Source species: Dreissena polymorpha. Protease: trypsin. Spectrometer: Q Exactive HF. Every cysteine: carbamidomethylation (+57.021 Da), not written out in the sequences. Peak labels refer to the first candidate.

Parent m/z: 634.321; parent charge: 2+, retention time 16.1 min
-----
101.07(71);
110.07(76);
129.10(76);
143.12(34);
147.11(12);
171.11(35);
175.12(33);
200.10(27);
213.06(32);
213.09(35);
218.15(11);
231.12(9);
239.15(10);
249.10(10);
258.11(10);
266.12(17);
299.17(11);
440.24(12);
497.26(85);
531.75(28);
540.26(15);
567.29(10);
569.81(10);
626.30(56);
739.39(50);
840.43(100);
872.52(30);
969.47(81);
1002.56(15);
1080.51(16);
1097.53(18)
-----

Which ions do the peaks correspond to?
175.12 y1, 440.24 y3, 497.26 y4, 626.30 y5, 739.39 y6, 840.43 y7, 969.47 y8, 1097.53 y9, 171.11 b2, 299.17 b3, 1080.51 y9-17, 540.26 y9-18^2, 143.12 a2, 200.10 int. AQ, 258.11 int. QE, 266.12 int. HQ, 101.07 imm. Q, 110.07 imm. H

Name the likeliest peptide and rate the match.
VAQETLEGHQR - firm, 99%

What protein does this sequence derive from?
Band 7 domain-containing protein (DPMN_150656, A0A9D4FI36), residues 100 to 110.

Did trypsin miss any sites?
Missed cleavages: none.

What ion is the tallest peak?
That's y7 at m/z 840.43, in other words the last 7 residues (TLEGHQR), charge 1+.